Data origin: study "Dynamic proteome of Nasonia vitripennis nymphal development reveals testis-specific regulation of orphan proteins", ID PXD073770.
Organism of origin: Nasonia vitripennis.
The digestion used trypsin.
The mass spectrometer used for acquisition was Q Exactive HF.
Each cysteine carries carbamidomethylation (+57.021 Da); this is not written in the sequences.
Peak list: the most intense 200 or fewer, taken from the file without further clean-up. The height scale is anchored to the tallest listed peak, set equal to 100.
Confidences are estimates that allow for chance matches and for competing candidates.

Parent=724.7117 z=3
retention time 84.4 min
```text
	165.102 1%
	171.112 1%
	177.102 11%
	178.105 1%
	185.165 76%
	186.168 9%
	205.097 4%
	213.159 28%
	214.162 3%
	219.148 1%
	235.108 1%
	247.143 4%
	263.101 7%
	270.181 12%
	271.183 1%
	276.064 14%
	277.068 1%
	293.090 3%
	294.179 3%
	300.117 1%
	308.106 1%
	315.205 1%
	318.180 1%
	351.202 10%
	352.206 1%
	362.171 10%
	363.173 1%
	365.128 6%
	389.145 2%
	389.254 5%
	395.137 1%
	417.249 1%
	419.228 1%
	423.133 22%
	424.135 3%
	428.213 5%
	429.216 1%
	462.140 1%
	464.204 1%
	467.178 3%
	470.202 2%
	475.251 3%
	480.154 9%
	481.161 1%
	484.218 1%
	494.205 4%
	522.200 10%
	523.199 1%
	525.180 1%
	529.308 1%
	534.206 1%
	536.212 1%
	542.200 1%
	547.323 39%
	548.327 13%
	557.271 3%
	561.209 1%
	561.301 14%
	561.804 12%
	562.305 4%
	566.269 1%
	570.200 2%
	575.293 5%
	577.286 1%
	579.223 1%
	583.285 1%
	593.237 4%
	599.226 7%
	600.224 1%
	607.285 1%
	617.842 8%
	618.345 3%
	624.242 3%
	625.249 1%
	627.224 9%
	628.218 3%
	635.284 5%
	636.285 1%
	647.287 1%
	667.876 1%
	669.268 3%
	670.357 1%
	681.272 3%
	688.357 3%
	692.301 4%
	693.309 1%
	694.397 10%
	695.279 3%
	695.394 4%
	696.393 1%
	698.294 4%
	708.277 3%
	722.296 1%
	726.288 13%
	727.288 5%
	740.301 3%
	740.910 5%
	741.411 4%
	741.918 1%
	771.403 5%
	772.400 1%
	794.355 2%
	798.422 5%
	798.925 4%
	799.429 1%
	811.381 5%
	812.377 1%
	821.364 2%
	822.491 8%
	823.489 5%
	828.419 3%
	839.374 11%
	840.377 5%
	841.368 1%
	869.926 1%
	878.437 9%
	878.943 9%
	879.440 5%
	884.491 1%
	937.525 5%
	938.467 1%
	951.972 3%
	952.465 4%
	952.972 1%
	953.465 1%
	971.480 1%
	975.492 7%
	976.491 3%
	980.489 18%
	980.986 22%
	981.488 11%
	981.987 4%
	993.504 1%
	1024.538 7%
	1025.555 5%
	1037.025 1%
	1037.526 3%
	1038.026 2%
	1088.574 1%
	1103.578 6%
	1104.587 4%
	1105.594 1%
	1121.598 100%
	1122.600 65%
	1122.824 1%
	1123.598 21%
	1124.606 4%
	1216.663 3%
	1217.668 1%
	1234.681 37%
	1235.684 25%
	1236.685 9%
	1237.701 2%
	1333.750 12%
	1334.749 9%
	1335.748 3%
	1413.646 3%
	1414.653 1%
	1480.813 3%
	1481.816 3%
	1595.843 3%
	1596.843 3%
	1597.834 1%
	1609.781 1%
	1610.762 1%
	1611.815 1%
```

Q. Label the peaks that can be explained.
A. 294.179 [y2], 351.202 [y3], 547.323 [y5], 694.397 [y6], 822.491 [y7], 1024.538 [y9], 1121.598 [y10], 561.301 [y10^2+], 1234.681 [y11], 617.842 [y11^2+], 1333.750 [y12], 1480.813 [y13], 740.910 [y13^2+], 1595.843 [y14], 798.422 [y14^2+], 878.437 [y15^2+], 951.972 [y16^2+], 980.489 [y17^2+], 1037.025 [y18^2+], 213.159 [b2], 270.181 [b3], 417.249 [b4], 577.286 [b5], 692.301 [b6], 839.374 [b7], 1103.578 [y10-18], 1216.663 [y11-18], 869.926 [y15-17^2+], 971.480 [y17-18^2+], 821.364 [b7-18], 185.165 [a2], 389.254 [a4], 811.381 [a7], 171.112 [int LG], 177.102 [int GF-28], 205.097 [int GF], 219.148 [int FV-28], 235.108 [int DF-28], 247.143 [int FV], 263.101 [int DF], 276.064 [int CD], 300.117 [int PSD], 308.106 [int FC], 318.180 [int LGF], 362.171 [int DFV], 365.128 [int GFC], 423.133 [int FCD], 428.213 [int PSDK], 475.251 [int DFVL], 480.154 [int GFCD], 522.200 [int CDFV], 570.200 [int FCDF], 178.105 [int GF-28 13C], 186.168 [a2 13C], 214.162 [b2 13C], 271.183 [b3 13C], 277.068 [int CD 13C], 352.206 [y3 13C], 363.173 [int DFV 13C], 424.135 [int FCD 13C], 429.216 [int PSDK 13C], 481.161 [int GFCD 13C], 523.199 [int CDFV 13C], 548.327 [y5 13C], 561.804 [y10^2+ 13C], 562.305 [y10^2+ 13C2], 618.345 [y11^2+ 13C], 693.309 [b6 13C], 695.394 [y6 13C], 696.393 [y6 13C2], 741.411 [y13^2+ 13C], 741.918 [y13^2+ 13C2], 798.925 [y14^2+ 13C], 799.429 [y14^2+ 13C2], 823.489 [y7 13C], 840.377 [b7 13C], 878.943 [y15^2+ 13C], 879.440 [y15^2+ 13C2], 952.465 [y16^2+ 13C], 952.972 [y16^2+ 13C2], 980.986 [y17^2+ 13C], 981.488 [y17^2+ 13C2], 981.987 [y17^2+ 13C3], 1037.526 [y18^2+ 13C], 1038.026 [y18^2+ 13C2], 1104.587 [y10-18 13C], 1105.594 [y10-18 13C2], 1122.600 [y10 13C], 1123.598 [y10 13C2], 1124.606 [y10 13C3], 1217.668 [y11-18 13C], 1235.684 [y11 13C], 1236.685 [y11 13C2], 1334.749 [y12 13C], 1335.748 [y12 13C2], 1481.816 [y13 13C], 1596.843 [y14 13C], 1597.834 [y14 13C2]

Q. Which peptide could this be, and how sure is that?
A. VLGFCDFVLPSDKFPVGFK
Certainty: confident

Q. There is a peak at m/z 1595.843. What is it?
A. The annotation at m/z 1595.843 is y14, which stands for the last 14 residues (DFVLPSDKFPVGFK), charge 1+.

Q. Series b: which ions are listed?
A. b2, b3, b4, b5, b6 and b7.